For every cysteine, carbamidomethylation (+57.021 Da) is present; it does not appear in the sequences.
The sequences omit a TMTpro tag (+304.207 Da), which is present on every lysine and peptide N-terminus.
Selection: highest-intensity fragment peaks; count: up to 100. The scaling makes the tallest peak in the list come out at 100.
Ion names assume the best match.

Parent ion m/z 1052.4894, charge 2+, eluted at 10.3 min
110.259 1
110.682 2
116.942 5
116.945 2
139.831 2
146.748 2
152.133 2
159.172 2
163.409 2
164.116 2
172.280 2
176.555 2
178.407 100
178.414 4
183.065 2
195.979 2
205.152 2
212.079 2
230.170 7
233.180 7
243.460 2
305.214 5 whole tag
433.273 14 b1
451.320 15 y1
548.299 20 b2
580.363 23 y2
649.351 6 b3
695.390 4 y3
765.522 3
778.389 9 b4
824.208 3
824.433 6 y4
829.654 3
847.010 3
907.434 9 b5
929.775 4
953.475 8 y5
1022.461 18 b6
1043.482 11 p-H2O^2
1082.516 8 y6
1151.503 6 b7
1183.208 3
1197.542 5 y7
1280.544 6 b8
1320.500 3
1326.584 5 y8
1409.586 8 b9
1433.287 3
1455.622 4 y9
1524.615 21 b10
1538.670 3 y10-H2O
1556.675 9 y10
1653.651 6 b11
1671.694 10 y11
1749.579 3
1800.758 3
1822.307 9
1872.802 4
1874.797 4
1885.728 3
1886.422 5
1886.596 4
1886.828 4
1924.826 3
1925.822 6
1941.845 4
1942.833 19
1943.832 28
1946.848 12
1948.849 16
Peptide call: QDTEEDEEEDEK
Confidence in the match: very strong
Alternative assignments: none close
PTMs: only the fixed ones
Elemental formula: C73[13C]14H136N16[15N]4O39
Monoisotopic mass: 2102.9625 Da
Protein: Nuclear migration protein nudC (NUDC, Q9Y266)
Location: 143-154
Taxon: Homo sapiens
Neutral mass: 2102.964 Da

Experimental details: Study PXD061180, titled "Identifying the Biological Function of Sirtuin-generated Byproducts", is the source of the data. Source organism: Homo sapiens. Experimental condition: strain: HCT116; material: cell lysate; extract: soluble fraction after 48-58 °C heat gradient; multiplexed treatments: water control, O-acetyl-ADP-ribose, ADP-ribose, nicotinamide, NAD, AMP (1 mM each). Digestion protease: trypsin. Instrument used: Orbitrap Fusion Lumos. Fragmentation used: HCD.